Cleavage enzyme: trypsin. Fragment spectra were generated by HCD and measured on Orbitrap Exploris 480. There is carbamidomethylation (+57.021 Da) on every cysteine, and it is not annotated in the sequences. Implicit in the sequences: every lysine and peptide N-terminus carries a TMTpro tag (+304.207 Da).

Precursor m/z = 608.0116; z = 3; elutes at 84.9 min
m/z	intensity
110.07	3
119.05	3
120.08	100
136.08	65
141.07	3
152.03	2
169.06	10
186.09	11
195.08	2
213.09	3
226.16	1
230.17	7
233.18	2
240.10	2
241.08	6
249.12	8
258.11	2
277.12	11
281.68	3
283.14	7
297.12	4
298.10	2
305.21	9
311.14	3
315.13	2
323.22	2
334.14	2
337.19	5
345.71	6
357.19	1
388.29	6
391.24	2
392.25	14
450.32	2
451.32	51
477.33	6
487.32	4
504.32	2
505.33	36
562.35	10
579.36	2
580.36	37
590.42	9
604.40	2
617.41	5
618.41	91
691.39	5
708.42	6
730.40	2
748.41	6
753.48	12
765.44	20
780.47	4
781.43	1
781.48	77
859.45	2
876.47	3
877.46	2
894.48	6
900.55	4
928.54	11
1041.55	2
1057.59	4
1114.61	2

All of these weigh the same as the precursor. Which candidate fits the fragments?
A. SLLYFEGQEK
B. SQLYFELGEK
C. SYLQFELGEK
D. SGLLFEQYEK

Answer: A (SLLYFEGQEK). b and y ions that find a matching peak: 14 for A, 4 for B, 4 for C and 5 for D.

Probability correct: 0.99
Marked peaks:
120.08 → immonium F
136.08 → immonium Y
186.09 → internal GQ
226.16 → y1^2+
240.10 → internal QE-18
249.12 → internal FE-28
258.11 → internal QE
277.12 → internal FE
281.68 → y2-18^2+
283.14 → internal YF-28
297.12 → internal EGQ-18
305.21 → whole tag
311.14 → internal YF
315.13 → internal EGQ
334.14 → internal FEG
345.71 → y3-18^2+
392.25 → b1
451.32 → y1
477.33 → a2
487.32 → b2-18
505.33 → b2
562.35 → y2-18
580.36 → y2
590.42 → a3
618.41 → b3
691.39 → y3-17
708.42 → y3
748.41 → y4-17
753.48 → a4
765.44 → y4
781.48 → b4
876.47 → y5-18
877.46 → y5-17
894.48 → y5
900.55 → a5
928.54 → b5
1041.55 → y6
1057.59 → b6
1114.61 → b7